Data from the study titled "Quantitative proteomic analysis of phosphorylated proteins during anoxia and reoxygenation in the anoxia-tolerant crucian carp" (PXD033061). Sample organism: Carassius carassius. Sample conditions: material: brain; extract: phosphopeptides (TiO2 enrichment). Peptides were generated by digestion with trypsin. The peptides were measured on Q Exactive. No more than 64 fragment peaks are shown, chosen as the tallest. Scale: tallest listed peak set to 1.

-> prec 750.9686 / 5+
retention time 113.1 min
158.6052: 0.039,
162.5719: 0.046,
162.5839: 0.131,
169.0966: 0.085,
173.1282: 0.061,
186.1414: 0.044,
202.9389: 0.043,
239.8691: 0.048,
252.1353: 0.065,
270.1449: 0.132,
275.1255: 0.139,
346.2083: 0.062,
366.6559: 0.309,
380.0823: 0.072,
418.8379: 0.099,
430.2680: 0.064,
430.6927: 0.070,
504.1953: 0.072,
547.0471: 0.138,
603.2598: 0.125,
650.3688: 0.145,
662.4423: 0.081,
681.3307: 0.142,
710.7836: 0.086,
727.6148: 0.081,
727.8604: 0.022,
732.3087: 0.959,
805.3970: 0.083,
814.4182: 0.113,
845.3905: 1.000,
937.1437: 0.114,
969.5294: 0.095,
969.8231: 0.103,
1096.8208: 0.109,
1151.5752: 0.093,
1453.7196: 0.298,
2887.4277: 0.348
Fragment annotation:
| m/z | ion |
|---|---|
| 346.21 | y3 +AQK |
| 681.33 | y11^2 |
| 805.40 | y13^2 +TF |
| 937.14 | y25^3 |
| 1453.72 | y26^2 +P |
| 275.13 | b2 +HH |
| 504.20 | b4 +ND |
| 603.26 | b5 +V |
| 732.31 | b6 +E |
| 366.66 | b6^2 |
| 845.39 | b7 +I |
| 169.10 | internal-PA |
| 252.14 | internal-PAT-18 |
| 270.14 | internal-PAT |
Proposed peptide: HHNDVEIPATVTGVGLEEKDTFPEC[+57.0215]PLHFLAQK with a sodium ion in place of a proton (+21.982 Da); the site is not settled
Reliability: 40%
Next best: another sequence or form (confidence 60%)
Precursor neutral mass: 3749.807 Da